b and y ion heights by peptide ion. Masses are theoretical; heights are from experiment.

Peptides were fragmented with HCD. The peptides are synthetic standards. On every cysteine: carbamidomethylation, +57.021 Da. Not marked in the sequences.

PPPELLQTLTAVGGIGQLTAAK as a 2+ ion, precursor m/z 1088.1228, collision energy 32
> 147.113 268 <y1>
> 195.113 248 <b2>
> 218.150 377 <y2>
> 289.187 367 <y3>
> 390.235 594 <y4>
> 421.208 334 <b4>
> 503.319 348 <y5>
> 534.292 352 <b5>
> 631.377 114 <y6>
> 647.376 317 <b6>
> 688.399 729 <y7>
> 775.435 323 <b7>
> 801.483 109 <y8>
> 858.504 287 <y9>
> 876.483 250 <b8>
> 915.526 847 <y10>
> 989.567 242 <b9>
> 1014.594 267 <y11>
> 1039.596 999 <y21^2>
> 1085.631 289 <y12>
> 1090.614 190 <b10>
> 1161.651 311 <b11>
> 1186.679 473 <y13>
> 1260.720 489 <b12>
> 1299.763 245 <y14>
> 1374.763 195 <b14>
> 1400.811 413 <y15>
> 1528.869 282 <y16>
> 1641.953 157 <y17>

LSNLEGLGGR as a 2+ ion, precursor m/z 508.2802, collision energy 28
> 175.119 138 <y1>
> 201.123 557 <b2>
> 232.140 51 <y2>
> 289.162 170 <y3>
> 315.166 298 <b3>
> 351.201 32 <y7^2>
> 402.246 33 <y4>
> 408.222 114 <y8^2>
> 428.250 74 <b4>
> 451.738 138 <y9^2>
> 459.267 824 <y5>
> 557.293 56 <b5>
> 588.310 999 <y6>
> 701.394 410 <y7>
> 727.398 30 <b7>
> 815.437 522 <y8>
> 902.469 438 <y9>

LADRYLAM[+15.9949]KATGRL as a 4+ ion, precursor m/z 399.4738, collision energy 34
> 132.102 48 <y1>
> 185.128 86 <b2>
> 288.203 33 <y2>
> 323.206 99 <y6^2>
> 345.224 137 <y3>
> 360.195 20 <b9^3>
> 396.723 31 <y7^2>
> 432.242 43 <y8^2>
> 446.272 676 <y4>
> 456.257 27 <b4>
> 470.922 23 <y12^3>
> 494.601 53 <y13^3>
> 517.309 999 <y5>
> 619.320 359 <b5>
> 645.404 292 <y6>
> 792.440 33 <y7>

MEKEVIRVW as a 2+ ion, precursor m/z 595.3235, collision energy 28
> 205.097 91 <y1>
> 261.090 217 <b2>
> 304.166 49 <y2>
> 389.185 76 <b3>
> 443.744 99 <b7^2>
> 460.267 175 <y3>
> 465.282 999 <y7^2>
> 493.279 164 <b8^2>
> 518.228 230 <b4>
> 529.803 206 <y8^2>
> 573.351 340 <y4>
> 617.296 115 <b5>
> 672.419 527 <y5>
> 730.380 60 <b6>
> 801.462 943 <y6>
> 886.482 48 <b7>
> 929.557 458 <y7>
> 985.550 53 <b8>
> 1058.599 127 <y8>

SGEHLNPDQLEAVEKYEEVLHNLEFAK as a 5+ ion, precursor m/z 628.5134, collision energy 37
> 145.061 41 <b2>
> 147.113 222 <y1>
> 183.113 24 <y3^2>
> 218.150 167 <y2>
> 319.648 55 <b6^2>
> 365.218 149 <y3>
> 368.175 49 <b7^2>
> 411.162 309 <b4>
> 425.688 100 <b8^2>
> 429.727 184 <y7^2>
> 486.269 49 <y8^2>
> 489.717 42 <b9^2>
> 524.246 405 <b5>
> 535.803 31 <y9^2>
> 540.619 14 <y13^3>
> 546.259 14 <b10^2>
> 600.325 43 <y10^2>
> 607.345 115 <y5>
> 616.656 31 <y15^3>
> 638.289 999 <b6>
> 664.846 44 <y11^2>
> 683.349 50 <y17^3>
> 721.044 17 <y18^3>
> 721.388 286 <y6>
> 735.342 16 <b7>
> 746.378 120 <y12^2>
> 760.355 24 <b14^2>
> 810.425 87 <y13^2>
> 824.402 12 <b15^2>
> 834.423 33 <y21^3>
> 850.369 150 <b8>
> 858.447 273 <y7>
> 874.946 67 <y14^2>
> 882.433 12 <b23^3>
> 924.481 32 <y15^2>
> 959.999 30 <y16^2>
> 971.531 147 <y8>
> 978.428 123 <b9>
> 1024.520 20 <y17^2>
> 1034.977 10 <b18^2>
> 1070.599 43 <y9>
> 1199.642 51 <y10>
> 1328.684 52 <y11>
> 1491.748 49 <y12>

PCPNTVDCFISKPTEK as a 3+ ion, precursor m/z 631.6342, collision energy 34
> 147.113 271 <y1>
> 258.091 836 <b2>
> 276.155 83 <y2>
> 377.203 92 <y3>
> 401.737 36 <y7^2>
> 469.186 80 <b4>
> 474.256 999 <y4>
> 555.287 95 <y9^2>
> 570.234 207 <b5>
> 602.351 176 <y5>
> 612.800 100 <y10^2>
> 662.334 74 <y11^2>
> 669.302 117 <b6>
> 689.383 587 <y6>
> 712.858 76 <y12^2>
> 769.880 71 <y13^2>
> 784.329 127 <b7>
> 802.467 341 <y7>
> 818.406 379 <y14^2>
> 898.421 45 <y15^2>
> 944.360 64 <b8>
> 949.535 146 <y8>
> 1109.566 181 <y9>
> 1224.593 256 <y10>
> 1323.661 80 <y11>
> 1424.709 77 <y12>

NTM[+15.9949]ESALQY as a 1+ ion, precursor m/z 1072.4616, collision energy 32
> 216.098 485 <b2>
> 310.140 309 <y2>
> 363.133 999 <b3>
> 492.176 845 <b4>
> 579.208 240 <b5>
> 650.245 512 <b6>
> 763.329 261 <b7>

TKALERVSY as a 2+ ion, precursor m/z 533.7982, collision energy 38
> 182.081 26 <y1>
> 230.150 95 <b2>
> 301.187 47 <b3>
> 350.211 5 <b6^2>
> 399.745 2 <b7^2>
> 414.271 4 <b4>
> 443.261 7 <b8^2>
> 483.274 44 <y8^2>
> 524.283 62 <y4>
> 653.325 106 <y5>
> 699.415 11 <b6>
> 766.409 266 <y6>
> 798.483 5 <b7>
> 837.446 999 <y7>
> 885.515 4 <b8>
> 965.541 21 <y8>

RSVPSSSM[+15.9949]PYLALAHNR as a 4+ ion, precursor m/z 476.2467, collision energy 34
> 175.119 350 <y1>
> 213.614 141 <y3^2>
> 220.634 78 <b4^2>
> 244.140 78 <b2>
> 249.133 99 <y4^2>
> 264.150 81 <b5^2>
> 289.162 183 <y2>
> 305.675 56 <y5^2>
> 343.209 999 <b3>
> 352.198 134 <y9^3>
> 397.735 200 <y7^2>
> 401.210 70 <y10^3>
> 426.221 448 <y3>
> 479.267 176 <y8^2>
> 497.258 644 <y4>
> 527.294 305 <b5>
> 527.793 553 <y9^2>
> 601.311 123 <y10^2>
> 610.342 515 <y5>
> 614.326 240 <b6>
> 681.379 896 <y6>
> 701.358 270 <b7>
> 703.361 65 <b13^2>
> 794.463 761 <y7>
> 848.393 55 <b8>
> 957.526 227 <y8>
> 1054.579 143 <y9>

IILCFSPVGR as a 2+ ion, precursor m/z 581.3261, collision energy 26
> 175.119 14 <y1>
> 227.175 639 <b2>
> 232.140 33 <y2>
> 331.209 7 <y3>
> 340.259 140 <b3>
> 411.700 115 <y7^2>
> 428.262 153 <y4>
> 468.242 600 <y8^2>
> 500.290 57 <b4>
> 515.294 283 <y5>
> 524.784 61 <y9^2>
> 647.359 29 <b5>
> 662.362 532 <y6>
> 734.391 18 <b6>
> 822.393 624 <y7>
> 930.512 7 <b8>
> 935.477 999 <y8>
> 1048.561 52 <y9>

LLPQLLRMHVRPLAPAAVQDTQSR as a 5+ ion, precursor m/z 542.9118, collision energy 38
> 175.119 288 <y1>
> 227.175 269 <b2>
> 246.132 49 <y4^2>
> 262.151 231 <y2>
> 390.210 256 <y3>
> 491.257 826 <y4>
> 606.284 999 <y5>
> 734.343 800 <y6>
> 796.441 48 <y21^3>
> 820.003 126 <b14^2>
> 833.411 94 <y7>
> 904.048 258 <b16^2>
> 939.567 158 <b17^2>

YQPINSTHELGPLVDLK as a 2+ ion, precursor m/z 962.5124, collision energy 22
> 147.113 15 <y1>
> 260.197 145 <y2>
> 292.129 140 <b2>
> 375.224 81 <y3>
> 389.182 9 <b3>
> 474.292 20 <y4>
> 502.266 22 <b4>
> 616.309 13 <b5>
> 684.429 30 <y6>
> 703.341 9 <b6>
> 711.883 16 <y13^2>
> 741.451 62 <y7>
> 775.404 9 <b14^2>
> 804.389 16 <b7>
> 816.951 999 <y15^2>
> 832.918 47 <b15^2>
> 854.535 41 <y8>
> 880.981 17 <y16^2>
> 889.460 35 <b16^2>
> 941.448 19 <b8>
> 983.577 26 <y9>
> 1070.490 28 <b9>
> 1120.636 37 <y10>
> 1183.574 55 <b10>
> 1221.684 16 <y11>
> 1240.596 20 <b11>
> 1308.716 26 <y12>
> 1422.759 40 <y13>
> 1450.733 17 <b13>
> 1549.801 37 <b14>
> 1632.896 92 <y15>
> 1664.828 80 <b15>

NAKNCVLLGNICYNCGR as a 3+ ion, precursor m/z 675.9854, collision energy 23
> 175.119 9 <y1>
> 186.087 28 <b2>
> 232.140 49 <y2>
> 253.611 2 <y4^2>
> 294.632 23 <b5^2>
> 314.182 15 <b3>
> 335.142 22 <y5^2>
> 344.166 149 <b6^2>
> 392.171 64 <y3>
> 400.708 212 <b7^2>
> 415.158 170 <y6^2>
> 428.225 9 <b4>
> 457.250 158 <b8^2>
> 471.700 121 <y7^2>
> 485.761 102 <b9^2>
> 506.214 194 <y4>
> 528.721 60 <y8^2>
> 542.782 251 <b10^2>
> 557.232 85 <y9^2>
> 588.256 61 <b5>
> 599.324 389 <b11^2>
> 613.774 119 <y10^2>
> 669.277 395 <y5>
> 670.316 450 <y11^2>
> 679.339 29 <b12^2>
> 687.324 225 <b6>
> 719.850 4 <y12^2>
> 760.871 7 <b13^2>
> 800.408 368 <b7>
> 817.893 5 <b14^2>
> 829.308 999 <y6>
> 897.908 10 <b15^2>
> 913.492 140 <b8>
> 920.934 19 <y15^2>
> 926.419 3 <b16^2>
> 942.392 147 <y7>
> 956.453 4 <y16^2>
> 970.514 77 <b9>
> 1056.435 105 <y8>
> 1084.557 143 <b10>
> 1113.456 285 <y9>
> 1197.641 48 <b11>
> 1226.541 84 <y10>
> 1339.625 22 <y11>
> 1357.672 4 <b12>

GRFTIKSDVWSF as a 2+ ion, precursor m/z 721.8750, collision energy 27
> 166.086 221 <y1>
> 214.130 91 <b2>
> 253.118 375 <y2>
> 361.198 32 <b3>
> 439.198 399 <y3>
> 453.246 216 <b8^2>
> 462.246 110 <b4>
> 502.780 284 <b9^2>
> 538.266 69 <y4>
> 575.330 579 <b5>
> 595.819 904 <b10^2>
> 639.336 999 <b11^2>
> 703.425 419 <b6>
> 740.325 66 <y6>
> 790.457 159 <b7>
> 868.420 113 <y7>
> 905.484 679 <b8>
> 1004.552 894 <b9>
> 1190.632 230 <b10>